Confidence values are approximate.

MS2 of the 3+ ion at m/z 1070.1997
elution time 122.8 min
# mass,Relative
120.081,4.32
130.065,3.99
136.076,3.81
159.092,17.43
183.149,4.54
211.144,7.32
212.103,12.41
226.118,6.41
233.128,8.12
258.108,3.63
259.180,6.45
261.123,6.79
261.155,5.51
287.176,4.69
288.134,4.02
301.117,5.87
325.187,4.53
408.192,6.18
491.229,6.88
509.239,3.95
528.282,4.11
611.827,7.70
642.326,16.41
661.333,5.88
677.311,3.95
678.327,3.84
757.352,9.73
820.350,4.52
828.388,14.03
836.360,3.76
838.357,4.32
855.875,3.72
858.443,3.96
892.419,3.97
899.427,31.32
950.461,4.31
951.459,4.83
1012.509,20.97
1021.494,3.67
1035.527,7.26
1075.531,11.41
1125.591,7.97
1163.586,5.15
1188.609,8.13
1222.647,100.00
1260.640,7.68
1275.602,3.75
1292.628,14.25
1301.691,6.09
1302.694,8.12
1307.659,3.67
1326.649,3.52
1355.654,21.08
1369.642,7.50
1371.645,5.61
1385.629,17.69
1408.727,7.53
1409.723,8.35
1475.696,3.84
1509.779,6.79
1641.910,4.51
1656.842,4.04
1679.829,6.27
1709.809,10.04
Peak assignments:
528.28 → y4
642.33 → y6 +GG
757.35 → y7 +D
828.39 → y8 +A
899.43 → y9 +A
1012.51 → y10 +I
1125.59 → y11 +L
1222.65 → y12 +P
611.83 → y12++
1408.73 → y13 +W
1509.78 → y14 +T
1656.84 → y15 +F
661.33 → b6
1035.53 → b9 +FNL
1163.59 → b10 +Q
1292.63 → b11 +E
950.46 → y17-NH3++
226.12 → b2-NH3
858.44 → b8-CH4SO
1275.60 → b11-NH3
892.42 → b15-NH3++
183.15 → internal PL-CO
211.14 → internal PL
233.13 → internal PY-CO
258.11 → internal QE
261.12 → internal PY
288.13 → internal TW
408.19 → internal LM(ox)F
509.24 → internal PYFT
120.08 → Imm-F
136.08 → Imm-Y
159.09 → Imm-W
1409.72 → y13 isotope
Rank 1: GK(cam)SALM(ox)FNLQEPYFTWPLIAADGGYAFK
Certainty: 40%
Alternative assignments: (cam)-GKSALM(ox)FNLQEPYFTWPLIAADGGYAFK (confidence 35%)

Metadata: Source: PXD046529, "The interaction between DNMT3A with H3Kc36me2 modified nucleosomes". The sample was prepared from Homo sapiens. Sample conditions: material: recombinant DNMT3A1 (1-427) in complex with H3Kc36me2 nucleosomes; treatment: EDC/sulfo-NHS cross-linking; extract: gel bands above DNMT3A1 1-427, tryptic digest. Cleavage enzyme: trypsin. Data were collected on Orbitrap Fusion Lumos.